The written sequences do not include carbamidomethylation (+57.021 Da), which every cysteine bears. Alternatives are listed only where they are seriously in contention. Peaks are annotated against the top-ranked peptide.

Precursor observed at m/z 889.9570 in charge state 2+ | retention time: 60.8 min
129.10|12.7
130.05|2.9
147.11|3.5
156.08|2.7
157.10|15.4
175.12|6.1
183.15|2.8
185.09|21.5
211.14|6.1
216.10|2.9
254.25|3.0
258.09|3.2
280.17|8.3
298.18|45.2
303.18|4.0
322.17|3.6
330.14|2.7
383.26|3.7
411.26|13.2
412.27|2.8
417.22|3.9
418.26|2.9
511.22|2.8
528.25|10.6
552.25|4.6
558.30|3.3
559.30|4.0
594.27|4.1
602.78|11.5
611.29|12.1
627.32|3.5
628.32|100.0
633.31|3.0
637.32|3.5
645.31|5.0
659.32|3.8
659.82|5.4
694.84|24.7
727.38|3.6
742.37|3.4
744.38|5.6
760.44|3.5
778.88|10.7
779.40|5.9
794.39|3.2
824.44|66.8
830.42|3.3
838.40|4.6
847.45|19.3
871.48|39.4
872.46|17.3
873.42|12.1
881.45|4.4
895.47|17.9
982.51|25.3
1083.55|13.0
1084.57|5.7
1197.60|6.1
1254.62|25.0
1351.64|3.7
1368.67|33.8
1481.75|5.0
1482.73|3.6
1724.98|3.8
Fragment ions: y1 +R = 175.12, y2 +Q = 303.18, y3 +N = 417.22, y5 +PN = 628.32, y6 +V = 727.38, y7 +P = 824.44, y8 +A = 895.47, y9 +S = 982.51, y10 +T = 1083.55, y11 +N = 1197.60, y12 +G = 1254.62, y13 +N = 1368.67, y14 +L = 1481.75, b2 +SP = 185.09, b3 +L = 298.18, b4 +L = 411.26, y5-NH3 = 611.29, y13-NH3 = 1351.64, b3-H2O = 280.17, a2 = 157.10, a4 = 383.26, parent-NH3++ = 881.45, int(PL-CO) = 183.15, int(PL) = 211.14, int(NT) = 216.10
Likeliest peptide: SPLLNGNTSAPVPNNQR
Probability correct: 0.99
PTMs: none; Molecular formula: C74H123N25O26; Theoretical neutral mass: 1777.9071 Da; Explained intensity: 62%; Cleavages seen: 14 of 16; Species: Nematostella vectensis; Observed mass: 1777.899 Da

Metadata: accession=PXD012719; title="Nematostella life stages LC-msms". The sample analysed here came from Nematostella vectensis. Protein cleavage by trypsin. MS/MS on Q Exactive, fragmentation by HCD.